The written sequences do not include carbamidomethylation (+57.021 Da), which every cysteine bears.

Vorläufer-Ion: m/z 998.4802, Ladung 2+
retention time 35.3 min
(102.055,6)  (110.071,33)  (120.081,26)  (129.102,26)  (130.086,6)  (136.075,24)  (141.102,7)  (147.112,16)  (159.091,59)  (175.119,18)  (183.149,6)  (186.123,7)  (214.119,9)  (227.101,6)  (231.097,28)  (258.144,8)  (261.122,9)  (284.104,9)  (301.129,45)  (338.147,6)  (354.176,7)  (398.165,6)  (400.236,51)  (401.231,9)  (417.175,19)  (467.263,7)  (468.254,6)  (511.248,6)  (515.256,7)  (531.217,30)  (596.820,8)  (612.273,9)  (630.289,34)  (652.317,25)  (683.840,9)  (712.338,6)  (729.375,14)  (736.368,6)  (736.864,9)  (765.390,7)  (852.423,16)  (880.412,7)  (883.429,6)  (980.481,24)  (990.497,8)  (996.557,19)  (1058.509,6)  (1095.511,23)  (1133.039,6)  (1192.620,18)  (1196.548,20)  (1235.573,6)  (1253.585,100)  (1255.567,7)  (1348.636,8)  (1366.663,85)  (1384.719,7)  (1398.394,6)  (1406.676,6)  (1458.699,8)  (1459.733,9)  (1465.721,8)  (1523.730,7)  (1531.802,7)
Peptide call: TEWNVLGTDQSLHDAGPR
Assignment confidence: secure
Mods: none | Formula: C85H130N26O30 | Theoretical neutral mass: 1994.9446 Da | Precursor error: +0.6 ppm | Order taken from the database: T1-E2, A15-P17
Ion assignments: 175.12: y1 | 400.24: y4 | 515.26: y5 | 652.32: y6 | 765.39: y7 | 852.42: y8 | 980.48: y9 | 1095.51: y10 | 1196.55: y11 | 1253.59: y12 | 1366.66: y13 | 683.84: y13 2+ | 1465.72: y14 | 883.43: y16 2+ | 231.10: b2 | 417.18: b3 | 531.22: b4 | 630.29: b5 | 1235.57: y12-H2O | 1348.64: y13-H2O | 612.27: b5-H2O | 186.12: internal-NV-CO | 214.12: internal-NV | 301.13: internal-WN | 102.06: E immonium | 110.07: H immonium | 159.09: W immonium

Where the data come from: Taxon: Homo sapiens. Sample conditions: run type: fraction series; strain: HCCLM3; material: cells; health: hepatocellular carcinoma; method: Q Exactive, data-dependent LC-MS/MS. For these spectra the fragmentation method was HCD.